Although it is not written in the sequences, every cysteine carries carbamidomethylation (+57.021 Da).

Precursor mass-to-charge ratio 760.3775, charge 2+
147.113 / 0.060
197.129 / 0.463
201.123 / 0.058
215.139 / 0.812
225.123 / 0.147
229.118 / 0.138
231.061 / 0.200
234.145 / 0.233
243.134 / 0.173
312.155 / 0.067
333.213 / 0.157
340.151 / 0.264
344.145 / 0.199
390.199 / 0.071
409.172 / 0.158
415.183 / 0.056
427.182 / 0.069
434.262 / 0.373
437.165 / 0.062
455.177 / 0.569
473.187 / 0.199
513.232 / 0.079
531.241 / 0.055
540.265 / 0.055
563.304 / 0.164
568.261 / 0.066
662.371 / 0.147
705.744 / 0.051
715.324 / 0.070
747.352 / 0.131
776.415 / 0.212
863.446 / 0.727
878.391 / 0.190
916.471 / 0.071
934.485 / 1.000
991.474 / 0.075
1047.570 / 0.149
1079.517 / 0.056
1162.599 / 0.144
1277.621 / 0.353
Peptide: EIDDLASNVETVSK
Match confidence: 99%
PTMs: none
Formula: C63H106N16O27
Mass error: -0.6 ppm
Intensity explained: 80%
Bonds covered: 12 of 13
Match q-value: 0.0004
From protein: Myosin-2 (Myh2, G3UW82)
Position in protein: 1234-1247
Measured neutral mass: 1518.740 Da
Specificity: one end was not made by the enzyme
Fragment annotation: y9 934.485; a2 215.139; y8 863.446; b4-H2O 455.177; y4 434.262; y12 1277.621; b3-H2O 340.151; y2 234.145; y7 776.415; int(DD) 231.061; int(IDD) 344.145; b4 473.187; b2 243.134; y5 563.304; y3 333.213; y10 1047.570; y6 662.371; b2-H2O 225.123; y11 1162.599; int(ID) 229.118; y9-H2O 916.471; b5-H2O 568.261; y1 147.113; int(TV) 201.123; int(DDLA) 415.183

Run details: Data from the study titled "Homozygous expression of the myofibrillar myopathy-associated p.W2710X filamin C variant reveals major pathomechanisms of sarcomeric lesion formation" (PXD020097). The biological material was derived from Mus musculus. The sample: material: soleus muscle fiber sarcoplasm, laser-microdissected; extract: tryptic digest. Enzymatic digestion was performed using trypsin. Tandem mass spectra were obtained on Q Exactive.